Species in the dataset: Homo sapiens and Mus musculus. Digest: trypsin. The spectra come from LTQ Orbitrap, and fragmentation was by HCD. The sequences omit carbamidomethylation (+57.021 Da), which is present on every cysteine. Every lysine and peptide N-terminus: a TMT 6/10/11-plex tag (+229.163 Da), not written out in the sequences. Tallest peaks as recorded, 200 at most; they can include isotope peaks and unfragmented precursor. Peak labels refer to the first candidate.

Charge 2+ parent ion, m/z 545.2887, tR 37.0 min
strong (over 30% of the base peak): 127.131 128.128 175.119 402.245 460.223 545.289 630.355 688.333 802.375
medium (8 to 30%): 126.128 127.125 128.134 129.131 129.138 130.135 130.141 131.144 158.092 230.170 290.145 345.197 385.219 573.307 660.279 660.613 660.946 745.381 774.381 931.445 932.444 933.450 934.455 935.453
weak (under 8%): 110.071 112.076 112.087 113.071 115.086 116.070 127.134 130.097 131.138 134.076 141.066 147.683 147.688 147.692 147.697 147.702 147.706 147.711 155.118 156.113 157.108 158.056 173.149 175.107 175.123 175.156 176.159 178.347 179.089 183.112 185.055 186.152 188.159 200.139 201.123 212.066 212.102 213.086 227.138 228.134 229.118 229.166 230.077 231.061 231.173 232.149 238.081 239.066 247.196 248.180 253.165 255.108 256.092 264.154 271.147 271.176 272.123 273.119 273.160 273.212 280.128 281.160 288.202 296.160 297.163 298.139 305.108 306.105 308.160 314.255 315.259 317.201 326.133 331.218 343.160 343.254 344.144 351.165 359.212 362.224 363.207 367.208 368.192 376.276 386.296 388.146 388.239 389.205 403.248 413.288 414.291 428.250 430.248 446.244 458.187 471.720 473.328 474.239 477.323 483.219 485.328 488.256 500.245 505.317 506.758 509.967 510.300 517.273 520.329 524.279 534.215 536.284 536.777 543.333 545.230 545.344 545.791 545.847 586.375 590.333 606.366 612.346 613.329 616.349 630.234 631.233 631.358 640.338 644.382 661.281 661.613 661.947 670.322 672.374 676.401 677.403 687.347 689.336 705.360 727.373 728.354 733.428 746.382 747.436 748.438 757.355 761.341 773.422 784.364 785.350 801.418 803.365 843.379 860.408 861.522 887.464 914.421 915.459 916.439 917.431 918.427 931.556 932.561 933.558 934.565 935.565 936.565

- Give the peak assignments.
  - 112.087: Imm-R-NH3
- 126.128: tag reporter
- 127.125: tag reporter
- 127.131: tag reporter
- 127.134: tag reporter
- 128.128: tag reporter
- 128.134: tag reporter
- 129.131: tag reporter
- 129.138: tag reporter
- 130.135: tag reporter
- 130.141: tag reporter
- 131.138: tag reporter
- 131.144: tag reporter
- 157.108: y1-H2O
- 158.092: y1-NH3
- 175.119: y1
- 200.139: internal-NI-CO
- 201.123: internal-DL-CO
- 228.134: internal-NI
- 229.118: internal-DL
- 230.077: internal-DN
- 230.170: cleaved tag
- 231.173: cleaved tag iso1
- 271.176: y2-NH3
- 288.202: y2
- 317.201: a1
- 343.160: internal-LDN
- 344.144: internal-DLD
- 345.197: b1
- 385.219: y3-NH3
- 402.245: y3
- 403.248: y3 iso1
- 458.187: internal-DLDN
- 460.223: b2
- 500.245: y4-NH3
- 517.273: y4
- 536.284: p-H2O²⁺
- 536.777: p-NH3²⁺
- 545.289: p²⁺
- 545.791: p²⁺ iso1
- 573.307: b3
- 612.346: y5-H2O
- 613.329: y5-NH3
- 630.355: y5
- 631.358: y5 iso1
- 670.322: b4-H2O
- 688.333: b4
- 689.336: b4 iso1
- 727.373: y6-H2O
- 728.354: y6-NH3
- 745.381: y6
- 746.382: y6 iso1
- 774.381: a5
- 784.364: b5-H2O
- 785.350: b5-NH3
- 802.375: b5
- 887.464: a6
- 915.459: b6

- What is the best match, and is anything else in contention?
  DDLDNIR - 99%

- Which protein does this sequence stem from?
  Integrin beta-5 (ITGB5, P18084, Homo sapiens), residues 152 to 158.

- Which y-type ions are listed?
  y1, y2, y3, y4, y5 and y6.

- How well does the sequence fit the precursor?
  The deviation from the calculated m/z of 545.2905 is -3.3 ppm.